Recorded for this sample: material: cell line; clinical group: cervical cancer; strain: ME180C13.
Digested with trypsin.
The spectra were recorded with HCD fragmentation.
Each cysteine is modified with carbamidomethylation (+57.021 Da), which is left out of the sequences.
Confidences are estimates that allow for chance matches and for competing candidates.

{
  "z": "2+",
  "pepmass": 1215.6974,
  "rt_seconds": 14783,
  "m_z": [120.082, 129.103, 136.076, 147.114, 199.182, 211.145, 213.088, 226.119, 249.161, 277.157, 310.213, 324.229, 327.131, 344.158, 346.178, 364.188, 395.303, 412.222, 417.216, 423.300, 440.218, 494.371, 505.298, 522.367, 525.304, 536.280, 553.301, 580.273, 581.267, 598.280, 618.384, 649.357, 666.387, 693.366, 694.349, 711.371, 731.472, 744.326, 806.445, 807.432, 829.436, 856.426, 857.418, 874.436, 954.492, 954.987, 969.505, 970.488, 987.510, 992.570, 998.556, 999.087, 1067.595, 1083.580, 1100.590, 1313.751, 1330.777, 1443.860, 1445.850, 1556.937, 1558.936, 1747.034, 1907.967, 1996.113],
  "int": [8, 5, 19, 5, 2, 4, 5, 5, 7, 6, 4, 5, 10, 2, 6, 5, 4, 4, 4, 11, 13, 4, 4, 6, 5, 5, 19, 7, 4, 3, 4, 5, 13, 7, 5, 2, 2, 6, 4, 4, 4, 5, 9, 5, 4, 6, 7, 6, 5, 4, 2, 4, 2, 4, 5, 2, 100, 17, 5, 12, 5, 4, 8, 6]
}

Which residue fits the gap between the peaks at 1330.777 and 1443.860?
gap=113.083; residue=leucine or isoleucine (L/I); residue mass=113.084

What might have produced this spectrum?
YLSAPDNLLIPQLNFLLSATVK, 99%

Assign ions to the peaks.
147.114: y1 | 505.298: y5 | 618.384: y6 | 731.472: y7 | 992.570: y9 | 1330.777: y12 | 1443.860: y13 | 1556.937: y14 | 1996.113: y18 | 277.157: b2 | 364.188: b3 | 874.436: b8 | 987.510: b9 | 1100.590: b10 | 129.103: y1-H2O | 1313.751: y12-NH3 | 346.178: b3-H2O | 417.216: b4-H2O | 744.326: b7-NH3 | 856.426: b8-H2O | 857.418: b8-NH3 | 969.505: b9-H2O | 970.488: b9-NH3 | 1083.580: b10-NH3 | 249.161: a2 | 211.145: internal IP | 213.088: internal PD | 226.119: internal PQ | 324.229: internal LIP | 327.131: internal PDN | 440.218: internal PDNL | 553.301: internal PDNLL | 666.387: internal PDNLLI | 120.082: Imm-F | 136.076: Imm-Y